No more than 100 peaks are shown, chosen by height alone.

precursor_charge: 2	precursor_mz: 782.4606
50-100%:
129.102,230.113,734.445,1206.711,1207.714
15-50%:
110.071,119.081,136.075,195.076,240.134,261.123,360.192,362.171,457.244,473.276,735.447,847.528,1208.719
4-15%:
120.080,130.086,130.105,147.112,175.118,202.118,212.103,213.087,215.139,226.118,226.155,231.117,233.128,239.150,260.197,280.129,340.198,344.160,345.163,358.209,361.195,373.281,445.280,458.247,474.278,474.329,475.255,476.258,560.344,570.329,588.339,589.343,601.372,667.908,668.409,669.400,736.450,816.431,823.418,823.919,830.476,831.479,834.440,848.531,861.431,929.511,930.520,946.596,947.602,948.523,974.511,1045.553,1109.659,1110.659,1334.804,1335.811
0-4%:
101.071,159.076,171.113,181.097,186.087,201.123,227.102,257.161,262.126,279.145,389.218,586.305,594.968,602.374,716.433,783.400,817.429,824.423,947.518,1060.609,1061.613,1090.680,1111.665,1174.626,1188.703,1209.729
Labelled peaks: 147.112 = y1+ +K, 260.197 = y2+ +I, 373.281 = y3+ +I, 474.329 = y4+ +T, 734.445 = y6+ +PY, 847.528 = y7+ +L, 946.596 = y8+ +V, 1109.659 = y9+ +Y, 1206.711 = y10+ +P, 1334.804 = y11+ +K, 667.908 = y11++, 230.113 = b2+ +TQ, 358.209 = b3+ +K, 830.476 = b7+, 129.102 = y1-H2O+, 130.086 = y1-NH3+, 716.433 = y6-H2O+, 1188.703 = y10-H2O+, 212.103 = b2-H2O+, 213.087 = b2-NH3+, 340.198 = b3-H2O+, 202.118 = a2+, 344.160 = internal PYT-H2O, 360.192 = internal PYV, 362.171 = internal PYT, 389.218 = internal KPY, 473.276 = internal PYVL, 475.255 = internal LPYT, 570.329 = internal PYVLP, 588.339 = internal PYTII, 101.071 = imm(Q), 136.075 = imm(Y), 130.105 = y1-H2O+ M+1, 231.117 = b2+ M+1, 345.163 = internal PYT-H2O M+1, 361.195 = internal PYV M+1, 474.278 = internal PYVL M+1, 476.258 = internal LPYT M+1, 589.343 = internal PYTII M+1, 668.409 = y11++ M+1, 735.447 = y6+ M+1, 736.450 = y6+ M+2, 831.479 = b7+ M+1, 848.531 = y7+ M+1, 947.602 = y8+ M+1, 1110.659 = y9+ M+1, 1111.665 = y9+ M+2, 1207.714 = y10+ M+1, 1208.719 = y10+ M+2, 1209.729 = y10+ M+3, 1335.811 = y11+ M+1
Peptide call: TQKPYVLPYTIIK
Reliability: very strong, 99%
Close rivals: none in contention
Mods: none; Molecular formula: C76H122N16O19; Intensity explained: 69%; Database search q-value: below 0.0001; Observed mass: 1562.907 Da

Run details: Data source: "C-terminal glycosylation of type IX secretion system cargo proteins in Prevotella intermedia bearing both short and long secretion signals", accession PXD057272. The sample comes from Prevotella intermedia ATCC 25611 = DSM 20706. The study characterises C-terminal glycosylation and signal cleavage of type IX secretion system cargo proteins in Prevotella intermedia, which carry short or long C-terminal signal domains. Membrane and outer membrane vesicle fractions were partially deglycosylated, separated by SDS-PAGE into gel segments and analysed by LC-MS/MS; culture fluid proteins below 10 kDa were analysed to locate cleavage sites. Cleavage enzyme: trypsin. Run on Orbitrap Fusion Lumos.